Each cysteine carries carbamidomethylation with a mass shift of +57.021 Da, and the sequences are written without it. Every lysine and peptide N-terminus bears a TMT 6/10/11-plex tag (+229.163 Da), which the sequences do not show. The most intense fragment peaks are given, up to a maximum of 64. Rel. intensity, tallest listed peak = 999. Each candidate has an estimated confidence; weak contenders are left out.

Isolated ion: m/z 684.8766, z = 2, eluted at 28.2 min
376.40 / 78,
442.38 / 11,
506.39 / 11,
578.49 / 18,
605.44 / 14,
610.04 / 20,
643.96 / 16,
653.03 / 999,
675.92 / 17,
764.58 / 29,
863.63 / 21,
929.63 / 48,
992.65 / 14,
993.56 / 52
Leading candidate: M(ox)EVSVSDK
Assignment confidence: 0.90
Formula: C52[13C]8H103N11[15N]2O20S
Matched intensity: 17%
Bonds covered: 4 of 7
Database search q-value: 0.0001
Protein: N-acylneuraminate cytidylyltransferase (CMAS, Q8NFW8)
Position in protein: 343-350
Organism: Homo sapiens
Measured neutral mass: 1367.739 Da
Order not fixed by the main ion series: M1-E2, S4-V5, S6-D7
Ions assigned: 376.40 = y1; 578.49 = y3; 764.58 = y5; 863.63 = y6; 506.39 = b2; 605.44 = b3; 993.56 = b7

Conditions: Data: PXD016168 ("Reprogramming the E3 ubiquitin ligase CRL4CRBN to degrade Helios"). The analysed material came from Homo sapiens. Cleaved with trypsin. Spectra were acquired by CID fragmentation; the instrument was Orbitrap Fusion Lumos. Expect fragment mass errors of up to 0.5 m/z.